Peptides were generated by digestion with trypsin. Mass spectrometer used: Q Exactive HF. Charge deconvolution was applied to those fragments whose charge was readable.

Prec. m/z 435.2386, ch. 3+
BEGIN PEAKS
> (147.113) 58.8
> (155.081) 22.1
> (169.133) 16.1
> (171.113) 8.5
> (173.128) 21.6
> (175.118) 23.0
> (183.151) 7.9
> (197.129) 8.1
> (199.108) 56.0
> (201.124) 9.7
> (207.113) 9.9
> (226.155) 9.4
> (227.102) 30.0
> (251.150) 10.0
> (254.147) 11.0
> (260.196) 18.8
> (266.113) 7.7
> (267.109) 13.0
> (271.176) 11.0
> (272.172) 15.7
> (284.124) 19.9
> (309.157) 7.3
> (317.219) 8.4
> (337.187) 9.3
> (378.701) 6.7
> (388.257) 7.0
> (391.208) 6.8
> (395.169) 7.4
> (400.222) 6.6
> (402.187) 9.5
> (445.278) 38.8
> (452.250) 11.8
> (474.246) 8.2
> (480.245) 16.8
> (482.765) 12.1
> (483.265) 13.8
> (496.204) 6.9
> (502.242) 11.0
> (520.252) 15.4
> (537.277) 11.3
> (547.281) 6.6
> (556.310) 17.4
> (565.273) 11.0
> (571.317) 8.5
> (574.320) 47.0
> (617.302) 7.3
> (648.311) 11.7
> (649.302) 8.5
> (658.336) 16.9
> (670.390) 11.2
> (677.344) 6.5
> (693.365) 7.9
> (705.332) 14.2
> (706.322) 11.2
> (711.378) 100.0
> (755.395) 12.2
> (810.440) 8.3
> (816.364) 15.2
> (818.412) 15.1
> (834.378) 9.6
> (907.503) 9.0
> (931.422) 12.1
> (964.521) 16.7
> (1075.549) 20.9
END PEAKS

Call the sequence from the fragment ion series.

From precursor m/z 435.2386 and charge 3+, the neutral mass comes to 1302.694 Da.

The y ladder begins at 19.018 (water plus a proton) and is read from the C-terminus:
y1 147.113: +128.095 = K
y2 260.196: +113.083 = L/I
y3 317.219: +57.023 = G
y4 388.257: +71.038 = A
y5 445.278: +57.021 = G
y6 574.320: +129.042 = E
y7 711.378: +137.058 = H
y8 810.440: +99.062 = V
y9 907.503: +97.063 = P
y10 964.521: +57.018 = G
Remainder from the last y ion to MH+: 339.18 = an open gap

Partial sequence: (339.18 Da)GPVHEGAGLK. Each L may be isoleucine.

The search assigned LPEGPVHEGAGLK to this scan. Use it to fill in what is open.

- LPE: calculated 339.179, observed 339.18
Whole peptide: calculated 1302.693 Da, measured 1302.694.

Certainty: very strong
Identified fragments:
- y1, 147.113
- a2, 183.151
- y2, 260.196
- PEG-H2O internal, 266.113
- PEG internal, 284.124
- y3, 317.219
- y4, 388.257
- GPVH internal, 391.208
- HEGA internal, 395.169
- y5, 445.278
- y10-NH3++, 474.246
- PEGPV internal, 480.245
- y10++, 482.765
- y10++ isotope, 483.265
- PVHEG internal, 520.252
- y11++, 547.281
- y6-H2O, 556.310
- y6, 574.320
- PEGPVH internal, 617.302
- y7-H2O, 693.365
- y7, 711.378
- y8, 810.440
- y9, 907.503
- y10, 964.521
- y11-H2O, 1075.549